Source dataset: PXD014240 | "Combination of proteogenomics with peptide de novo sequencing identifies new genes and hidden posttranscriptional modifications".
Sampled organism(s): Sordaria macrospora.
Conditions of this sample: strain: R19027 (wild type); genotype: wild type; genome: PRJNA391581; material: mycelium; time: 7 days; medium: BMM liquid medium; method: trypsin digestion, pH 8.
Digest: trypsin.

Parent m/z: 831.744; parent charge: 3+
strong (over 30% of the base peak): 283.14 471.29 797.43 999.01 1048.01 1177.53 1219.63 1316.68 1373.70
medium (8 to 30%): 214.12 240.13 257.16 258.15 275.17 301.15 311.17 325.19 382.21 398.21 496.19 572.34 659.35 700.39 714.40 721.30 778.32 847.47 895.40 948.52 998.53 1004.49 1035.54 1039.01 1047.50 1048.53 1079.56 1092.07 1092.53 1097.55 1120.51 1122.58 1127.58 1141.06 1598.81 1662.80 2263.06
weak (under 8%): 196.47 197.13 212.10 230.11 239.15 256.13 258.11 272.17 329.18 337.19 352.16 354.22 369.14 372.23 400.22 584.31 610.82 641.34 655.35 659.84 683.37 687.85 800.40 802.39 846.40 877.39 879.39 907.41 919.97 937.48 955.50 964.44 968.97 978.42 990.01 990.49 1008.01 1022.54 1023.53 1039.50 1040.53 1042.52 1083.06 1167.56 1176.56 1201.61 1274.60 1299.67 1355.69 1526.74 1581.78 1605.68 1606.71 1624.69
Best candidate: AAASVSART(ph)PQGPPSSTFQTPVQK [0.70]; alternatively AAASVS(ph)ARTPQGPPSSTFQTPVQK [0.25]
The peaks do not settle the modification site.
Protein: Coronin (SMACR_02227, A0A8S8ZN49); Position in protein: 496-519; Observed mass: 2492.210 Da
Marked peaks (best match): 275.17 [y2] | 471.29 [y4] | 572.34 [y5] | 700.39 [y6] | 847.47 [y7] | 948.52 [y8] | 1035.54 [y9] | 1122.58 [y10] | 1219.63 [y11] | 1316.68 [y12] | 1373.70 [y13] | 1598.81 [y15] | 1047.50 [y19^2] | 214.12 [b3] | 301.15 [b4] | 400.22 [b5] | 714.40 [b8] | 895.40 [b9] | 1120.51 [b11] | 1177.53 [b12] | 257.16 [y2-H2O] | 258.15 [y2-NH3] | 683.37 [y6-NH3] | 1355.69 [y13-H2O] | 1581.78 [y15-NH3] | 2263.06 [y21-NH3] | 1167.56 [y22-NH3^2] | 283.14 [b4-H2O] | 382.21 [b5-H2O] | 797.43 [b9-H3PO4] | 877.39 [b9-H2O] | 1022.54 [b11-H3PO4] | 1079.56 [b12-H3PO4] | 372.23 [a5] | 197.13 [int PV] | 212.10 [int QT-H2O] | 230.11 [int QT] | 325.19 [int PVQ] | 329.18 [int AASV] | 496.19 [int SART(ph)]